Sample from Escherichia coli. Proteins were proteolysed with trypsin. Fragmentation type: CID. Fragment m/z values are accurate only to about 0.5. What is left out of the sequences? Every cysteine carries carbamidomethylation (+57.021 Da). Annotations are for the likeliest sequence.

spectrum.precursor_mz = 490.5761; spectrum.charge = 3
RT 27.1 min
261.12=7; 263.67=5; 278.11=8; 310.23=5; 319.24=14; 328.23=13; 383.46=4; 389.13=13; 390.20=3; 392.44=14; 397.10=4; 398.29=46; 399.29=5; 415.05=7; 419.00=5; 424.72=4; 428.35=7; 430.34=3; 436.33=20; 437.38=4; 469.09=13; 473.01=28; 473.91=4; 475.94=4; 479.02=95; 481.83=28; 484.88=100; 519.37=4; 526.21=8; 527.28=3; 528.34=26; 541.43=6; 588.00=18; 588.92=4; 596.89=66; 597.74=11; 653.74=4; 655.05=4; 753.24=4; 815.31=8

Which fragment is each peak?
389.13 y3 | 526.21 y4 | 263.67 y4++ | 328.23 y5++ | 428.35 y7++ | 528.34 y9++ | 596.89 y10++ | 398.29 y10+++ | 653.74 y11++ | 436.33 y11+++ | 278.11 b2 | 415.05 b3 | 815.31 b7 | 473.01 b8++ | 397.10 b3-H2O | 390.20 y3 13C | 527.28 y4 13C

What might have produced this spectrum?
* YNHSLAEEHTLR: very high, 99%

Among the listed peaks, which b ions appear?
b2, b3, b7 and b8.

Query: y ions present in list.
y3, y4, y5, y7, y9, y10 and y11.

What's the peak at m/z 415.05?
m/z 415.05 is due to b3, that is, the first 3 residues (YNH), charge 1+.

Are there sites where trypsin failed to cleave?
Missed cleavages: none.